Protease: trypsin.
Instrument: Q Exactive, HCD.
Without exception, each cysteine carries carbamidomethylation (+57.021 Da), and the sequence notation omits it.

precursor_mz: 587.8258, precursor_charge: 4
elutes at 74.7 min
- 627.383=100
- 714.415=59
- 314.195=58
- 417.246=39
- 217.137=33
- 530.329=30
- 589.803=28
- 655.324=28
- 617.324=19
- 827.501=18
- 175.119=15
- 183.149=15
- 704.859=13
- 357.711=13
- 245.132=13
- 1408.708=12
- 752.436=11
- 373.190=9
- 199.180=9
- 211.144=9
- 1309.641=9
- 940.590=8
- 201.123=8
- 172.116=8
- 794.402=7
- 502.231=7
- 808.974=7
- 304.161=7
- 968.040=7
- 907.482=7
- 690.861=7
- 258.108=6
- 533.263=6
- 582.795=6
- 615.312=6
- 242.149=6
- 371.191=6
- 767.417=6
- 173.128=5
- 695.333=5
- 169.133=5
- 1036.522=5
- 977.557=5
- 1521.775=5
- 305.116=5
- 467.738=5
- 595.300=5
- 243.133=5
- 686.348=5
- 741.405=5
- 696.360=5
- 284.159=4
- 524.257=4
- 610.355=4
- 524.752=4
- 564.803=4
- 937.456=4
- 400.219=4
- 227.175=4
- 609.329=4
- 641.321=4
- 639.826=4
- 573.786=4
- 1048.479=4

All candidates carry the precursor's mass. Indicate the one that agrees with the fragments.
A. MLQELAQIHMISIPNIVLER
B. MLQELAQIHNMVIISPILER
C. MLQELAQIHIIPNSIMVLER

B
Ion matches (b and y): 8 for A, 20 for B and 8 for C.

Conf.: very high
Fragment ions: 627.383 y5, 714.415 y6, 314.195 y5 2+, 417.246 y3, 217.137 a2, 530.329 y4, 589.803 b10 2+, 655.324 b11 2+, 827.501 y7, 175.119 y1, 183.149 PI-CO internal, 704.859 b12 2+, 357.711 y6 2+, 245.132 b2, 1408.708 b12, 373.190 b3, 199.180 II-CO internal, 211.144 PI internal, 1309.641 b11, 940.590 y8, 201.123 IS internal, 502.231 b4, 304.161 y2, 258.108 QE internal, 615.312 b5, 242.149 LQ internal, 371.191 LQE internal, 173.128 IS-CO internal, 243.133 EL internal, 686.348 b6, 610.355 y5-NH3, 400.219 y3-NH3, 227.175 II internal